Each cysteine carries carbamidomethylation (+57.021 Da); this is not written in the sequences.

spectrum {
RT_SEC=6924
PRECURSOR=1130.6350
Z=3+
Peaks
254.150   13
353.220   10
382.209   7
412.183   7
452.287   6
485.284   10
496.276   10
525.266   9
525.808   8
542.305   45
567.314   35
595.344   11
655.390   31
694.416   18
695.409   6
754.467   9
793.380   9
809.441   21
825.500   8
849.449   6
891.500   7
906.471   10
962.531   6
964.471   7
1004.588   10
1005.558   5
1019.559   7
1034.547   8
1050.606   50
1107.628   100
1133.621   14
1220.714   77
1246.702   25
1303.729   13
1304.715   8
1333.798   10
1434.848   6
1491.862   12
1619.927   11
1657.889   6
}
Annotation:
mz,ion
254.150,internal PGV
353.220,internal PGVV
382.209,internal IGPN
452.287,internal PGVVV
485.284,y4+
496.276,b5+
525.266,internal PGAEIG
525.808,y10++
542.305,y5+
567.314,internal PGVVVD
595.344,b6+
655.390,y6+
694.416,b7+
754.467,y7+
809.441,b8+
825.500,y8+
1034.547,b11+
1050.606,y10+
1107.628,y11+
1133.621,b12+
1220.714,y12+
1246.702,b13+
1303.729,b14+
1333.798,y13+
1434.848,y14+
1491.862,y15+
1619.927,y17+
1657.889,b18+
Candidates:
1. LEPGVVVDPGAVIGPGAEIGAGTIIGPQAVIGPNVR (0.99)
Formula: C152H253N41O46; Calculated monoisotopic mass: 3388.8718 Da; Precursor error: +3.3 ppm; Matched intensity: 86%; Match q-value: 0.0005; Observed mass: 3388.883 Da; Order not shown by the fragments: L1-V5, P9-A11, P15-E18, G20-A21, P27-Q28, P33-R36

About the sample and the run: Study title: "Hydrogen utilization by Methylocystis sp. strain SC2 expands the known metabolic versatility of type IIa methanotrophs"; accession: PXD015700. organism=Methylocystis hydrogenophila. The sample: strain: SC2; material: cells. The protein sample was treated with trypsin for digestion. For these measurements the instrument was Q Exactive.